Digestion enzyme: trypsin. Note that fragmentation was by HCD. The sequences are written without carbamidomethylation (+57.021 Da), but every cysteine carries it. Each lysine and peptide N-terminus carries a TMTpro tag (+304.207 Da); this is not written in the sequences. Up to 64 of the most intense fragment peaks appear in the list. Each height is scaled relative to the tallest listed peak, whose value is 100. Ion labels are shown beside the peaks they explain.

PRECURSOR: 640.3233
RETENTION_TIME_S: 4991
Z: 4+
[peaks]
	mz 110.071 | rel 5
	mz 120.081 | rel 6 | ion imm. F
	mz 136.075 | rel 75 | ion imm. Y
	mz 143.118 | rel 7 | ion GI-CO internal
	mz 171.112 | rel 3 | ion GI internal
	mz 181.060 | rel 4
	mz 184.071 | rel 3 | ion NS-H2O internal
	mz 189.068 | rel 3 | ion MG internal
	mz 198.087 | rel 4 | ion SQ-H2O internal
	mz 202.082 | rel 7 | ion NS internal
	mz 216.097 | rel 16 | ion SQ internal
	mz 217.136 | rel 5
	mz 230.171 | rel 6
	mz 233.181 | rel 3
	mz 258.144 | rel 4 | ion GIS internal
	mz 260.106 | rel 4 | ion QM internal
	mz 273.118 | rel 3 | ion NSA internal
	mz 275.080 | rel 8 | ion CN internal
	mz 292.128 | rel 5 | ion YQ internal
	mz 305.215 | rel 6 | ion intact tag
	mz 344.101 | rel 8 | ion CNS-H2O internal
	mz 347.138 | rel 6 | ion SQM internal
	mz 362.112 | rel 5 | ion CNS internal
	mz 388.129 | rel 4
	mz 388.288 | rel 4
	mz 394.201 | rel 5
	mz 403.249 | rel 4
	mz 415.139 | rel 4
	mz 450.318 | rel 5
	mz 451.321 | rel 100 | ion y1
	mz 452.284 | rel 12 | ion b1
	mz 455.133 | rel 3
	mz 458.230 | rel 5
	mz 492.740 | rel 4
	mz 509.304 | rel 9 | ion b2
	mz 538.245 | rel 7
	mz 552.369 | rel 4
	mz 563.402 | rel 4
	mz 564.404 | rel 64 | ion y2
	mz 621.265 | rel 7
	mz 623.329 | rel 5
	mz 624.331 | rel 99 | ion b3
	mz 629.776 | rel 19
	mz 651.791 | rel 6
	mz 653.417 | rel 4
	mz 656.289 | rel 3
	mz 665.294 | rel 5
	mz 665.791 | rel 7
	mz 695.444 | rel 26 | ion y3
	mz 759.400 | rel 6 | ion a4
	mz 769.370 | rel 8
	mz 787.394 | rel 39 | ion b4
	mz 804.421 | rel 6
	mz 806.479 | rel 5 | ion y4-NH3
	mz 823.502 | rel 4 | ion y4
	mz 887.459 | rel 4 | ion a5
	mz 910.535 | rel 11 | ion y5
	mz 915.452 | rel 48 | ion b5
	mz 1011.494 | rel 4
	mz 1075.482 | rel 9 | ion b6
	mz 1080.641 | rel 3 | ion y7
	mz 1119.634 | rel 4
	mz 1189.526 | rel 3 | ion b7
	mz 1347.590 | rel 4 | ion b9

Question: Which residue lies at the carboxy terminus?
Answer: Lysine [K].

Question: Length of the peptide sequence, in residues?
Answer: Its length is 17 residues.

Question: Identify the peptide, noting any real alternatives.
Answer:
  FGDYQCNSAMGISQMLK, probability 99%

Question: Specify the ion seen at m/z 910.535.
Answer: The peak at m/z 910.535 is assigned to y5, which represents the last 5 residues (SQMLK), charge 1+.